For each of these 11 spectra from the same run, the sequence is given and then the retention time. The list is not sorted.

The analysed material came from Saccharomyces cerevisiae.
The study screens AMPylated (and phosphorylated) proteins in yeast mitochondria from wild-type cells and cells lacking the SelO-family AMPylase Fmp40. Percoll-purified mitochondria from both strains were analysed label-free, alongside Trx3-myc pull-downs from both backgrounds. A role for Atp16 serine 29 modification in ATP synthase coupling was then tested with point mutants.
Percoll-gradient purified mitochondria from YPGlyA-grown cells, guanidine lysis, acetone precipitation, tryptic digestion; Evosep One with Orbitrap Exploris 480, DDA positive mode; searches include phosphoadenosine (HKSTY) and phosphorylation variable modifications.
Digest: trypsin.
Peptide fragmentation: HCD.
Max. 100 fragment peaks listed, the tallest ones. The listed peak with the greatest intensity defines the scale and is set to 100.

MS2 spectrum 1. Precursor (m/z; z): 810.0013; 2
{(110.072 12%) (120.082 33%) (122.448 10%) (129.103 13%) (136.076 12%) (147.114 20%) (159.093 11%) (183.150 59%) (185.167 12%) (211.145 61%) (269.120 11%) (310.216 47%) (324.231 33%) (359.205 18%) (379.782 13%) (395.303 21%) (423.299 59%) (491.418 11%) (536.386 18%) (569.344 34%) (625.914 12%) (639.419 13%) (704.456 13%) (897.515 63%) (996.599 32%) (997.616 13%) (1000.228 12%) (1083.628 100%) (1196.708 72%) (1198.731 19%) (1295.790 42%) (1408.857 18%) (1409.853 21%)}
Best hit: LPIVLSVSQLPLPSR (prob. 99%)
Annotation: 183.15 [a2+], 211.15 [b2+], 310.22 [internal-PIV], 324.23 [b3+], 359.21 [y3+], 395.30 [a4+], 423.30 [b4+], 536.39 [b5+], 569.34 [y5+], 897.52 [y8+], 996.60 [y9+], 1083.63 [y10+], 1196.71 [y11+], 1295.79 [y12+], 1408.86 [y13+], 1409.85 [y13+ iso1]
RT: 77.6 min

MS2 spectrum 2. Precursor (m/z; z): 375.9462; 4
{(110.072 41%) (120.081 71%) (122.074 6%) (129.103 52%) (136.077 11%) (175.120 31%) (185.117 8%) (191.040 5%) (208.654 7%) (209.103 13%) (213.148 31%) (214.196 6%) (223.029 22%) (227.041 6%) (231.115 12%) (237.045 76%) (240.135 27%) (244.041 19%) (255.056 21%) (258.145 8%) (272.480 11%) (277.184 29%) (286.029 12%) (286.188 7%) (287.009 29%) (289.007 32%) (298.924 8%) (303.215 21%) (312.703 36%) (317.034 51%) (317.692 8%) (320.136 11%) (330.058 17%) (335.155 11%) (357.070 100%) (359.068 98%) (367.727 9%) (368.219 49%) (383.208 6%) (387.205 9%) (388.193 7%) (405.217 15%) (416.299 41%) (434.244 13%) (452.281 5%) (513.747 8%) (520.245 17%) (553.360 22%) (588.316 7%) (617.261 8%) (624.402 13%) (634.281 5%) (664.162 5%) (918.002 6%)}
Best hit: KEFDNDQAHIKR (prob. 99%)
Annotation: 110.07 [H immonium], 120.08 [F immonium], 175.12 [y1+], 208.65 [y3++], 240.14 [b2-H2O+], 258.15 [b2+], 277.18 [y4++], 286.19 [y2-NH3+], 303.22 [y2+], 312.70 [y5++], 368.22 [y6-NH3++], 387.21 [b3-H2O+], 388.19 [b3-NH3+], 405.22 [b3+], 416.30 [y3+], 434.24 [y7++], 520.25 [b4+], 553.36 [y4+], 617.26 [b5-NH3+], 624.40 [y5+], 634.28 [b5+]
RT: 6.1 min

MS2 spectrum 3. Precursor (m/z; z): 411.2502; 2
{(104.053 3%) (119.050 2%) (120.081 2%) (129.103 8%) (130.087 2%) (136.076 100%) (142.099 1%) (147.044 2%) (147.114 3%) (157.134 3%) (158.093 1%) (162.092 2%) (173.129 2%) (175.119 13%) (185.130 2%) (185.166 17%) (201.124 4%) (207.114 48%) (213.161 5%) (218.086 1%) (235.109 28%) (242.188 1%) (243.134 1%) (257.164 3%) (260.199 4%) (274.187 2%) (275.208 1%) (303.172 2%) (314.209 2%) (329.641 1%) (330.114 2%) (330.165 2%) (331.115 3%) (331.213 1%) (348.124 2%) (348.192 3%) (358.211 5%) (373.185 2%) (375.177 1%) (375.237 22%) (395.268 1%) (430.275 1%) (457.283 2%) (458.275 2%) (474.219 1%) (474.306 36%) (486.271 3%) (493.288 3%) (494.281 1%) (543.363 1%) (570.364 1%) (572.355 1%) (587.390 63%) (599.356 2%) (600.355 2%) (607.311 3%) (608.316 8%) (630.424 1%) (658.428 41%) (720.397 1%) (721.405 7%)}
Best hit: YALVTVR (prob. 99%)
Annotation: 136.08 [Y immonium], 157.13 [internal-AL-CO], 158.09 [y1-NH3+], 173.13 [internal-VT-CO], 175.12 [y1+], 185.13 [internal-AL], 185.17 [internal-LV-CO], 201.12 [internal-VT], 207.11 [a2+], 213.16 [internal-LV], 235.11 [b2+], 257.16 [y2-NH3+], 274.19 [y2+], 314.21 [internal-LVT], 348.19 [b3+], 358.21 [y3-NH3+], 375.24 [y3+], 457.28 [y4-NH3+], 474.31 [y4+], 570.36 [y5-NH3+], 587.39 [y5+], 658.43 [y6+]
RT: 31.4 min

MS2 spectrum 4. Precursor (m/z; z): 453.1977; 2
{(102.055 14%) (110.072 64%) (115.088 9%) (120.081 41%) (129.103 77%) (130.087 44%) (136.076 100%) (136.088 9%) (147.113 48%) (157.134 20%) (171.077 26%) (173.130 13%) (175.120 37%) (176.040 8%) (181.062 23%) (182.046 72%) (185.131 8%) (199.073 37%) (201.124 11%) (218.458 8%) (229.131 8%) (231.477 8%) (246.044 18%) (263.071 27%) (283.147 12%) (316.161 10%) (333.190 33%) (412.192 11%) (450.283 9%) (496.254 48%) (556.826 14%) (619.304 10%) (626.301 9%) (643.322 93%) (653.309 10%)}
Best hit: DM(ox)FYSAR (prob. 99%)
Annotation: 120.08 [F immonium], 136.08 [Y immonium], 175.12 [y1+], 199.07 [b2-CH4SO+], 229.13 [y2-NH3+], 263.07 [b2+], 316.16 [y3-NH3+], 333.19 [y3+], 496.25 [y4+], 626.30 [y5-NH3+], 643.32 [y5+]
RT: 19.1 min

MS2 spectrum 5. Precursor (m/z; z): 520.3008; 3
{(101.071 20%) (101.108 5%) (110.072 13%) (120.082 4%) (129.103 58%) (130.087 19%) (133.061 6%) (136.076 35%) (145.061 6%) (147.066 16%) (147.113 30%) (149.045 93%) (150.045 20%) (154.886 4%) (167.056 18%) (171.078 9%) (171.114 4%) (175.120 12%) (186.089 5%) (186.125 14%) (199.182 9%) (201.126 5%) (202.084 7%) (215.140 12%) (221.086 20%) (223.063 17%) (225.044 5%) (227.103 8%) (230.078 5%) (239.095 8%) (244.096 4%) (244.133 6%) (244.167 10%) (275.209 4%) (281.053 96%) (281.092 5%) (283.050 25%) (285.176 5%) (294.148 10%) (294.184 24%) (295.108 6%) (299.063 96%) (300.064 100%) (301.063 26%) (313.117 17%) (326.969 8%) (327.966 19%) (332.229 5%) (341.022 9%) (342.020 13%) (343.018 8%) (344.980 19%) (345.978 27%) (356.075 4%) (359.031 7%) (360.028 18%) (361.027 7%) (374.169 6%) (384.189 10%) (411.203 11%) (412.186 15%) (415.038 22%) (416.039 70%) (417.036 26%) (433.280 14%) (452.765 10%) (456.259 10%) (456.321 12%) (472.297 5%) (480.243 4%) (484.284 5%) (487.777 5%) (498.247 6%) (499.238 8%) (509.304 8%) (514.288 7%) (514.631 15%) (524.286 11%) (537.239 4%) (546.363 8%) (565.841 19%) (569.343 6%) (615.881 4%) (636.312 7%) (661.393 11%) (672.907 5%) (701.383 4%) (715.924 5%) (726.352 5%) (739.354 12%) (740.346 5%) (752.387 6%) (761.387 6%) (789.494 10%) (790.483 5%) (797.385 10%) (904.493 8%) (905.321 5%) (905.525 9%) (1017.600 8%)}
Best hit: QSNVLLDKDITGKK (prob. 99%)
Annotation: 101.07 [a1+], 101.11 [K immonium], 129.10 [y1-H2O+], 130.09 [y1-NH3+], 147.11 [y1+], 275.21 [y2+], 313.12 [b3-NH3+], 332.23 [y3+], 411.20 [b4-H2O+], 412.19 [b4-NH3+], 433.28 [y4+], 452.77 [y8++], 509.30 [y9++], 514.29 [p-H2O+++], 514.63 [p-NH3+++], 524.29 [b5-H2O+], 546.36 [y5+], 565.84 [y10++], 661.39 [y6+], 715.92 [y13++], 752.39 [b7-H2O+], 789.49 [y7+], 904.49 [y8+], 1017.60 [y9+]
RT: 20.0 min

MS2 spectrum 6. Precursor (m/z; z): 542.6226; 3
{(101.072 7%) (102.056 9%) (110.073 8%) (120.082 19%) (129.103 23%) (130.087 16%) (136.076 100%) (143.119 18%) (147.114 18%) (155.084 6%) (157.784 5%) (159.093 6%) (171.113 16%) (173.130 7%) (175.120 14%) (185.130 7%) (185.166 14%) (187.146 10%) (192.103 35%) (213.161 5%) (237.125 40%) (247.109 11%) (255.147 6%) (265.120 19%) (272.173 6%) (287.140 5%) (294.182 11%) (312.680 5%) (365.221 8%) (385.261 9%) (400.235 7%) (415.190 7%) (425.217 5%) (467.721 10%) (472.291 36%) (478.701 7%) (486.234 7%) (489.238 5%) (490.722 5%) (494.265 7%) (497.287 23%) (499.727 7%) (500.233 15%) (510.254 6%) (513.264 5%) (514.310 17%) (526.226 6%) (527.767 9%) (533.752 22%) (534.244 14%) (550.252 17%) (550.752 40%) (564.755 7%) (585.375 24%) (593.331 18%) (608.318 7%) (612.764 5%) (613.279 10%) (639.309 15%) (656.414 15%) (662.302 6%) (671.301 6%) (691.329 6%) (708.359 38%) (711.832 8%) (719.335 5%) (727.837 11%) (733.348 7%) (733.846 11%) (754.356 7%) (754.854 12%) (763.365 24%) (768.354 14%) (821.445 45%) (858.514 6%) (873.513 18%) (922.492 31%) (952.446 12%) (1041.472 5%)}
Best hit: (pyro)-QREELETTALSLPR (prob. 99%)
Annotation: 101.07 [Q immonium], 102.06 [E immonium], 175.12 [y1+], 255.15 [y2-NH3+], 272.17 [y2+], 385.26 [y3+], 472.29 [y4+], 526.23 [b4+], 585.38 [y5+], 639.31 [b5+], 656.41 [y6+], 768.35 [b6+], 858.51 [y8+], 952.45 [b8-H2O+], 1041.47 [b9+]
RT: 53.1 min

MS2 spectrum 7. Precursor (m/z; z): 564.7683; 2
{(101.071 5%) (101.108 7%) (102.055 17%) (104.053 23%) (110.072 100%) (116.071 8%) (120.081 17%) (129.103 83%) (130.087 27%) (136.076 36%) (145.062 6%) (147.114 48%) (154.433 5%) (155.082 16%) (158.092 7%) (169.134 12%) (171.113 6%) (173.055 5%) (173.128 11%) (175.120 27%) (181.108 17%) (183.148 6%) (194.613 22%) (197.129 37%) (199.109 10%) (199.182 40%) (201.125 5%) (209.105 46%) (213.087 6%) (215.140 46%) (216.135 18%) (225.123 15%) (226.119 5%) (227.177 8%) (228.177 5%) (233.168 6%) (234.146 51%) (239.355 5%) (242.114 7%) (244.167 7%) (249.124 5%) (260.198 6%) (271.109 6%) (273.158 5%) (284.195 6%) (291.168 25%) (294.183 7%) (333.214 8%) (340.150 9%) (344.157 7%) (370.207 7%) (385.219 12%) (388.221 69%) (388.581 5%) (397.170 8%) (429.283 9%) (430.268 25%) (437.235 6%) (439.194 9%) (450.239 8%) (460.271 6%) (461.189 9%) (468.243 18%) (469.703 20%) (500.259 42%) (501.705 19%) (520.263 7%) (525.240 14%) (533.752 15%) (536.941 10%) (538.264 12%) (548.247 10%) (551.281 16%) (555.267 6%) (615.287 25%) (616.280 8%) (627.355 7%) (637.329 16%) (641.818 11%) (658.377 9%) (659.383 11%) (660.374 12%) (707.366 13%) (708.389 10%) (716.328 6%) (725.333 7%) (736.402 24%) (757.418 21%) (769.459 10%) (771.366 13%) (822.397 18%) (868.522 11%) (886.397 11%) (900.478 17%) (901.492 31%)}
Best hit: ELDGVM(ox)SSFK (prob. 99%)
Annotation: 101.11 [K immonium], 102.06 [a1+], 104.05 [M immonium], 120.08 [F immonium], 129.10 [y1-H2O+], 130.09 [y1-NH3+], 147.11 [y1+], 215.14 [a2+], 225.12 [b2-H2O+], 294.18 [y2+], 340.15 [b3-H2O+], 397.17 [b4-H2O+], 450.24 [y4-H2O+], 468.24 [y4+], 551.28 [y5-CH4SO+], 615.29 [y5+], 771.37 [y7+], 822.40 [y8-CH4SO+], 886.40 [y8+]
RT: 29.0 min

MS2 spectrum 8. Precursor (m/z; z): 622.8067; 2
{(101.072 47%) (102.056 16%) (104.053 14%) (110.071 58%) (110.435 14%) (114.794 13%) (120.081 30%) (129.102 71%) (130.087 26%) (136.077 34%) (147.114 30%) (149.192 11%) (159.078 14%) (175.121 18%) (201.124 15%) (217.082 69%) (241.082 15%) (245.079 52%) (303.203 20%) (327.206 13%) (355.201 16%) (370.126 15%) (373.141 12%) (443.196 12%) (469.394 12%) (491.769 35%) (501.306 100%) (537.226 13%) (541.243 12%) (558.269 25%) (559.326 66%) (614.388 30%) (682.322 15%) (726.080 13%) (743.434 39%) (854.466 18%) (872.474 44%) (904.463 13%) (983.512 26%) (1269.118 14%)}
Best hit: DEQEELPTGVK (prob. 99%)
Annotation: 101.07 [Q immonium], 102.06 [E immonium], 129.10 [y1-H2O+], 130.09 [y1-NH3+], 147.11 [y1+], 159.08 [internal-TG], 217.08 [a2+], 245.08 [b2+], 303.20 [y3+], 355.20 [internal-PTGV], 373.14 [b3+], 491.77 [y9-H2O++], 501.31 [y5+], 614.39 [y6+], 743.43 [y7+], 854.47 [y8-H2O+], 872.47 [y8+], 983.51 [y9-NH3+]
RT: 24.3 min

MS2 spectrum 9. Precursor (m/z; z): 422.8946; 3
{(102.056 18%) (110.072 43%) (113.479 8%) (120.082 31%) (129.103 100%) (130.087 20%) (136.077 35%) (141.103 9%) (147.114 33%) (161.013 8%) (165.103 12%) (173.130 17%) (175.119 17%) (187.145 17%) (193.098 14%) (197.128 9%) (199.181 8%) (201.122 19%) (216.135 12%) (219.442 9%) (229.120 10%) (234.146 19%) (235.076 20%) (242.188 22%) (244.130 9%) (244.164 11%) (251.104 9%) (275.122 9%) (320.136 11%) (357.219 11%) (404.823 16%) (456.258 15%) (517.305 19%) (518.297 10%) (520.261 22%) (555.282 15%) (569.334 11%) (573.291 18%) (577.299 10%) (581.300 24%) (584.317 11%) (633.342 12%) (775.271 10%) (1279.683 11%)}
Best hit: KDLESLSM(ox)ISK (prob. 99%)
Annotation: 102.06 [E immonium], 129.10 [y1-H2O+], 130.09 [y1-NH3+], 147.11 [y1+], 216.14 [a2+], 234.15 [y2+], 244.13 [b2+], 357.22 [b3+], 517.31 [y5-CH4SO+], 555.28 [b5-H2O+], 573.29 [b5+], 581.30 [y5+]
RT: 25.2 min

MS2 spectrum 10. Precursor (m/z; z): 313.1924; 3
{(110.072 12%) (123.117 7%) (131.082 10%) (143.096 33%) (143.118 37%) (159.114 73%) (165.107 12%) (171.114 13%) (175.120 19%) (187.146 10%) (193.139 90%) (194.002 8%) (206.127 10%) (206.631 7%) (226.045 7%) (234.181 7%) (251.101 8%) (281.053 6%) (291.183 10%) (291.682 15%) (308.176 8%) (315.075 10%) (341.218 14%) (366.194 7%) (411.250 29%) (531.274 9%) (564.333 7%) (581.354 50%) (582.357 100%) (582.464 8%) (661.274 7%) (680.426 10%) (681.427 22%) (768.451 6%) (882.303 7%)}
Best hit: VASVGIHVR (prob. 99%)
Annotation: 110.07 [H immonium], 143.12 [a2+], 171.11 [b2+], 175.12 [y1+], 206.13 [y3++], 291.18 [y5++], 308.18 [internal-GIH], 411.25 [y3+], 564.33 [y5-NH3+], 581.35 [y5+], 680.43 [y6+]
RT: 15.5 min

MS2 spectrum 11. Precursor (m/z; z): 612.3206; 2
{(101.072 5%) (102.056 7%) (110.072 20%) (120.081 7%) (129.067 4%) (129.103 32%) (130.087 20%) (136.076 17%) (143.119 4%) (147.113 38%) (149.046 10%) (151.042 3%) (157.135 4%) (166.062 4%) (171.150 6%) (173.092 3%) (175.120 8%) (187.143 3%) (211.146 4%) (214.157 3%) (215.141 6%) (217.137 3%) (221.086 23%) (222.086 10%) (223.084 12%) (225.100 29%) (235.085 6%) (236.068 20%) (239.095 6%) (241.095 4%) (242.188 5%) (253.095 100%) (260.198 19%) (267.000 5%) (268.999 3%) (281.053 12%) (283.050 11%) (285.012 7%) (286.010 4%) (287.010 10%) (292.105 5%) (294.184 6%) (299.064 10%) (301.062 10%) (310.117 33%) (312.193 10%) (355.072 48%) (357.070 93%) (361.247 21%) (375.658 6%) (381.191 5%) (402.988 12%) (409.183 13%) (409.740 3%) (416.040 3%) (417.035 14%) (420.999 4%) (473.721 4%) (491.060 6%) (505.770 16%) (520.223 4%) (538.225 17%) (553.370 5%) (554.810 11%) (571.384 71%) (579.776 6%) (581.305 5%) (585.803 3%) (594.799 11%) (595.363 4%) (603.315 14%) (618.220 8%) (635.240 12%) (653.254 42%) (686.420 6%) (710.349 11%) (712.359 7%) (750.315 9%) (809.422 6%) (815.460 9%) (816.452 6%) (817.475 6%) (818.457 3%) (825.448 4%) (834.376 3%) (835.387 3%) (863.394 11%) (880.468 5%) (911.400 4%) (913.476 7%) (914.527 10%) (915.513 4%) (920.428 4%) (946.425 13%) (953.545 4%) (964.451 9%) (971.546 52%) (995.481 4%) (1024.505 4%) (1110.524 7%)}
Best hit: DHGVEDPLTLK (prob. 99%)
Annotation: 102.06 [E immonium], 110.07 [H immonium], 129.10 [y1-H2O+], 130.09 [y1-NH3+], 147.11 [y1+], 211.15 [internal-PL], 215.14 [internal-LT], 225.10 [a2+], 235.09 [b2-H2O+], 242.19 [y2-H2O+], 253.10 [b2+], 260.20 [y2+], 292.11 [b3-H2O+], 294.18 [internal-PLT-H2O], 310.12 [b3+], 312.19 [internal-PLT], 361.25 [y3+], 375.66 [b7++], 381.19 [a4+], 409.18 [b4+], 473.72 [b9-H2O++], 520.22 [b5-H2O+], 538.23 [b5+], 553.37 [y5-H2O+], 554.81 [y10++], 571.38 [y5+], 603.32 [p-H2O++], 635.24 [b6-H2O+], 653.25 [b6+], 686.42 [y6+], 750.32 [b7+], 815.46 [y7+], 863.39 [b8+], 914.53 [y8+], 946.43 [b9-H2O+], 953.55 [y9-H2O+], 964.45 [b9+], 971.55 [y9+]
RT: 34.3 min